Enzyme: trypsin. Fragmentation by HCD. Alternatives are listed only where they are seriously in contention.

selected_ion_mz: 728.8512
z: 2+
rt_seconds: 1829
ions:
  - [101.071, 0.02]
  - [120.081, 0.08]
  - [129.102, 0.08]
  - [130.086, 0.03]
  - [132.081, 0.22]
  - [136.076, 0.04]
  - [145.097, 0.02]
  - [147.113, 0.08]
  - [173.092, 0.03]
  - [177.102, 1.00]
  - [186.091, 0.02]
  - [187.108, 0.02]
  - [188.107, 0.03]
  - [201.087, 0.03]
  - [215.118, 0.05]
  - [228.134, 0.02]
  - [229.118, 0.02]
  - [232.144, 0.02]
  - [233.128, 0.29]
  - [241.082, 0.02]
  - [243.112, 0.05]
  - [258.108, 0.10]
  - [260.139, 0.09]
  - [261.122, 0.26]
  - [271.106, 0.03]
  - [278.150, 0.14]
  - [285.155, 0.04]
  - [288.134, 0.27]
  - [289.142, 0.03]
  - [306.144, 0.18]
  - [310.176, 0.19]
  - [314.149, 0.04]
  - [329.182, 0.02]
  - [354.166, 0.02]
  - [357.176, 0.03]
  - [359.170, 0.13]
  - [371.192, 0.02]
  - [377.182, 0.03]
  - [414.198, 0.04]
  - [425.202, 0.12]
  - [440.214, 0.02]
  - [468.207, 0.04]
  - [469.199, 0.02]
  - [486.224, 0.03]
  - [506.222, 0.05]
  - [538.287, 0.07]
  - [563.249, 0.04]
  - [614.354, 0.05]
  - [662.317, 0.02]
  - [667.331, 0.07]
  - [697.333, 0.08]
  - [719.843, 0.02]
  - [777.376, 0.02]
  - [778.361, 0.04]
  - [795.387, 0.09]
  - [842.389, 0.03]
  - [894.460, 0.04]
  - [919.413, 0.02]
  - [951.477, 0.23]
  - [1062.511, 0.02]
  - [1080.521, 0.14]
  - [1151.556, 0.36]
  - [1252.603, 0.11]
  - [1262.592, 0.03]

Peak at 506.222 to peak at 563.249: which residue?
The observed gap, 57.027, agrees with the residue mass of glycine (G), 57.021.

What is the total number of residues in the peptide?
The peptide is 12 residues long.

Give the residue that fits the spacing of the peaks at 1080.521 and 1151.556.
Spacing 71.035 -> alanine (A), residue mass 71.037.

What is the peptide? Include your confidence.
* (+57.02)-FTAEGVQEIDYK (85%)

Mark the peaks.
immonium Q = 101.07, immonium F = 120.08, y1-H2O = 129.10, y1-NH3 = 130.09, immonium Y = 136.08, int. TA-CO = 145.10, y1 = 147.11, int. TA = 173.09, a1 = 177.10, int. AE = 201.09, int. VQ = 228.13, int. ID = 229.12, int. QE = 258.11, a2 = 278.15, int. GVQ = 285.16, b2-H2O = 288.13, b2 = 306.14, y2 = 310.18, int. VQE = 357.18, b3-H2O = 359.17, int. QEI = 371.19, b3 = 377.18, int. EGVQ = 414.20, y3 = 425.20, b4 = 506.22, y4 = 538.29, b5 = 563.25, b6 = 662.32, y5 = 667.33, parent-H2O²⁺ = 719.84, y6-H2O = 777.38, y6-NH3 = 778.36, y6 = 795.39, y7 = 894.46, b8 = 919.41, y8 = 951.48, y9-H2O = 1062.51, y9 = 1080.52, y10 = 1151.56, y11 = 1252.60

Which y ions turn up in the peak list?
y1, y2, y3, y4, y5, y6, y7, y8, y9, y10 and y11.

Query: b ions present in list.
b2, b3, b4, b5, b6 and b8.

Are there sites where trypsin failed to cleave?
The peptide contains none.

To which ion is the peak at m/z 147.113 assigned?
m/z 147.113 is due to y1, that is, the last residue (K), charge 1+.